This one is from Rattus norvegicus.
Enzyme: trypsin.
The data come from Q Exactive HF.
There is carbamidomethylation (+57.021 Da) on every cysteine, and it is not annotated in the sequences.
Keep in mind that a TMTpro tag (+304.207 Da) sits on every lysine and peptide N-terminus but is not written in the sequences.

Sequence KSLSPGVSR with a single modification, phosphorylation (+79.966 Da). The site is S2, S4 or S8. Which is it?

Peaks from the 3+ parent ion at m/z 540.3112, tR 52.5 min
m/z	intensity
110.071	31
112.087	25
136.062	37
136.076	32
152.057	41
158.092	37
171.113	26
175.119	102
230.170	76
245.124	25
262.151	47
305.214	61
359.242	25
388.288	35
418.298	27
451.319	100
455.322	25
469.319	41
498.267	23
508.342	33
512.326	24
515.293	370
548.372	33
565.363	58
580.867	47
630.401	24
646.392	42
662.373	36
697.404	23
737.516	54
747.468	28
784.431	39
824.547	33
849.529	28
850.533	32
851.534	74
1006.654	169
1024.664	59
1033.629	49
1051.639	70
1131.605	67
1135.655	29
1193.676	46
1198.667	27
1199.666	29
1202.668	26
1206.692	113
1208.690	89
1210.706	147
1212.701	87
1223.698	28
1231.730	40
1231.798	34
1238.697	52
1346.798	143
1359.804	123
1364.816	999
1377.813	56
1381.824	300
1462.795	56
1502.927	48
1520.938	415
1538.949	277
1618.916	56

Putting the modification on S4 matches b3++ at 469.319 and b2 at 824.547; putting it on S2 does not. Placement on S4 fits y2 at 262.151 and y5 at 515.293; placement on S8 does not. The peptide is KSLS[+79.9663]PGVSR; the site is S4.

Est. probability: 99%
Assignments:
112.087	immonium R-NH3
158.092	y1-NH3
175.119	y1
245.124	y2-NH3
262.151	y2
305.214	cleaved tag
469.319	b3++
498.267	y5-NH3
515.293	y5
580.867	b6-H3PO4++
630.401	b7-H3PO4++
697.404	y7-H3PO4
737.516	b1
784.431	y8-H3PO4
824.547	b2
1006.654	b4-H3PO4
1618.916	precursor